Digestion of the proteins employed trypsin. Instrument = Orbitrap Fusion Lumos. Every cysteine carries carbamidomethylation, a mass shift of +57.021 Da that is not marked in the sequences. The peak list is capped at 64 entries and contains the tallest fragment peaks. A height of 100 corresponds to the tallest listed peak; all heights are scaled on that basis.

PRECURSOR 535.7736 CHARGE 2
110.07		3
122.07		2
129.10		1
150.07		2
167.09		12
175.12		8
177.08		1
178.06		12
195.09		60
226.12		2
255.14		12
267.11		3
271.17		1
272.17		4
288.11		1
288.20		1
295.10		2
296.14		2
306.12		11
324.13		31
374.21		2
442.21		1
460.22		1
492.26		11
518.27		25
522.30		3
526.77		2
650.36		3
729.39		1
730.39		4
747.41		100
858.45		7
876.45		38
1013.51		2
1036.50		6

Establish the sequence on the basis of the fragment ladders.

The precursor at m/z 535.7736, charge 2+, has a neutral mass of 1069.533 Da.

Reading the y ions from the C-terminus, with water plus a proton (19.018) as the start:
y1 175.12: +156.10 = R
y2 288.20: +113.08 = L/I
y4 522.30: +234.10 = perhaps A + Y, or F + S, or H + P (order unknown)
y5 650.36: +128.06 = Q
y6 747.41: +97.05 = P
y7 876.45: +129.04 = E
y8 1013.51: +137.06 = H
Mass difference, last y ion to MH+: 57.03 = G

Take a proton (1.007) as the start and read the b series from the N-terminus:
b2 195.09: +194.08 = perhaps G + H (order unknown)
b3 324.13: +129.04 = E

Reading, N- to C-terminus: GHEPQ[234.10 Da]LR (unresolved stretches are given as masses). Any L could be I.

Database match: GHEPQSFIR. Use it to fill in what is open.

- SF: calculated 234.100, observed 234.10
Whole peptide: calculated 1069.530 Da, measured 1069.533.

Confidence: high
Labelled peaks: {"110.07": "H immonium", "167.09": "a2", "175.12": "y1", "177.08": "b2-H2O", "195.09": "b2", "226.12": "internal PQ", "267.11": "internal HE", "271.17": "y2-NH3", "288.20": "y2", "296.14": "a3", "306.12": "b3-H2O", "324.13": "b3", "374.21": "y6(2+)", "460.22": "internal PQSF", "522.30": "y4", "526.77": "prec-H2O(2+)", "650.36": "y5", "730.39": "y6-NH3", "747.41": "y6", "858.45": "y7-H2O", "876.45": "y7", "1013.51": "y8"}